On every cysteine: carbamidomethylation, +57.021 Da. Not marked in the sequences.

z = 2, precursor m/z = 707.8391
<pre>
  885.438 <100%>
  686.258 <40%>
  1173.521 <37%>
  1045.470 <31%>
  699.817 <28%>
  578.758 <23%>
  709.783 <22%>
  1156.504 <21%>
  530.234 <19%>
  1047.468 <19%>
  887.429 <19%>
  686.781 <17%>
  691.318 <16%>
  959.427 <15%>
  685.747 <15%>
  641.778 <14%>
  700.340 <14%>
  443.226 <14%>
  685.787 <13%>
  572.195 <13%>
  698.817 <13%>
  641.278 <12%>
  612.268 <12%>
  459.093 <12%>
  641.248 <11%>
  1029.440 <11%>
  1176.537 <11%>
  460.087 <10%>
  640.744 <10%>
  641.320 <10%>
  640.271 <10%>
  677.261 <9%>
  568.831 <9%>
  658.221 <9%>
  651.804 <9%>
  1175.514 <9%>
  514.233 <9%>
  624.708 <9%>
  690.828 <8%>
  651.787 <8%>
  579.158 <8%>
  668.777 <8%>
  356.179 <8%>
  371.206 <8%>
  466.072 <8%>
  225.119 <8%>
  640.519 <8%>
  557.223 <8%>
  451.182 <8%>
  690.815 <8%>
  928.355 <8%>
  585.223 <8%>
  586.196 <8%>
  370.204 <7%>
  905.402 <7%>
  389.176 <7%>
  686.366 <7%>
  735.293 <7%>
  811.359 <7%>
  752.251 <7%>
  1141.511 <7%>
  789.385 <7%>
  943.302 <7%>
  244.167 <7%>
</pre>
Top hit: LQQCPFEEHVK
How sure: 60%
Competing matches: something unlisted (40%)
Annotation:
225.119: b2-NH3
370.204: b3
443.226: y7++
514.233: y8-H2O++
530.234: b4
578.758: y9-NH3++
640.271: internal PFEEH
641.320: y5
885.438: y7
1045.470: y8
1156.504: y9-NH3
1173.521: y9

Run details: Conditions of this sample: organism: Macaca fascicularis; material: sperm. The peptides come from proteins digested with trypsin. The mass spectrometer was timsTOF Pro.